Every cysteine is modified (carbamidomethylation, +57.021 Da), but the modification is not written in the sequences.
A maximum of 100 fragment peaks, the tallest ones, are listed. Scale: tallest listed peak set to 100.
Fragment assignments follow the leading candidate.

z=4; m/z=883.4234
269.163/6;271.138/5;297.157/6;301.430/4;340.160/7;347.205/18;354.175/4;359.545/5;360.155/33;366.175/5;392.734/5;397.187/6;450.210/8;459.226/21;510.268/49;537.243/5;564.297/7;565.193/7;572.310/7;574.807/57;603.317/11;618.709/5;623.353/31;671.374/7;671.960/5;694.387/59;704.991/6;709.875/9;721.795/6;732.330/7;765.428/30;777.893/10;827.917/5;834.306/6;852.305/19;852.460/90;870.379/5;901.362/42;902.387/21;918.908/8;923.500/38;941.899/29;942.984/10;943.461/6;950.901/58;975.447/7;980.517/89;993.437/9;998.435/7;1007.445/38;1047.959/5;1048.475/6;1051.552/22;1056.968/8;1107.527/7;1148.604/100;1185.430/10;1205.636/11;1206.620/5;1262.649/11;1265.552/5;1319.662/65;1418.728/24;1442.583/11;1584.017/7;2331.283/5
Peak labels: y3 = 347.205, y4 = 510.268, y5 = 623.353, y6 = 694.387, y7 = 765.428, y8 = 852.460, y9 = 923.500, y10 = 980.517, y11 = 1051.552, y12 = 1148.604, y12^2 = 574.807, y13 = 1205.636, y13^2 = 603.317, y14 = 1262.649, y15 = 1319.662, y16 = 1418.728, y16^2 = 709.875, b6 = 565.193, b9 = 852.305, b12 = 1185.430, b14 = 1442.583, b14^2 = 721.795, b17^2 = 901.362, b18^2 = 950.901, b19^2 = 1007.445, b20^2 = 1056.968, b9-H2O = 834.306, b18-H2O^2 = 941.899, b19-H2O^2 = 998.435, b20-H2O^2 = 1047.959, b20-NH3^2 = 1048.475, int(VGGG) = 271.138, int(PAGA) = 297.157, int(PFD) = 360.155, int(PFDV) = 459.226, int(PFDVL) = 572.310, int(PFDVLV) = 671.374
Proposed sequence: M[Oxidation]GSGTDASEFADKEPFDVLVVGGGPAGASAAIYTAR
Reliability: confident, 99%
Modified residues: oxidation on M1; Formula: C153H236N40O54S; Bond coverage: 21 of 35; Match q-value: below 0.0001; From protein: NADH dehydrogenase (ahpF, P42974); Protein's organism: Bacillus subtilis; Measured neutral mass: 3529.664 Da; Order not fixed by the main ion series: M1-D6, A7-E9, F10-D12, K13-E14, P15-D17, T34-R36

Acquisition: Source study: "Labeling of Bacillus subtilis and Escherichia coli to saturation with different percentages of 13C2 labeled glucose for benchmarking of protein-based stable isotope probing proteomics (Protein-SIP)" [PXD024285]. Organisms in this study: Escherichia coli and Bacillus subtilis subsp. subtilis 6051-HGW. Experimental condition: strain: ATCC 6051; material: cells; medium: Bacillus minimal medium with glucose; treatment: glucose-2-13C labeling; dose: 0% 13C2 glucose (natural abundance). Protein digestion was performed with trypsin. Mass spectrometer Q Exactive Plus, fragmentation HCD.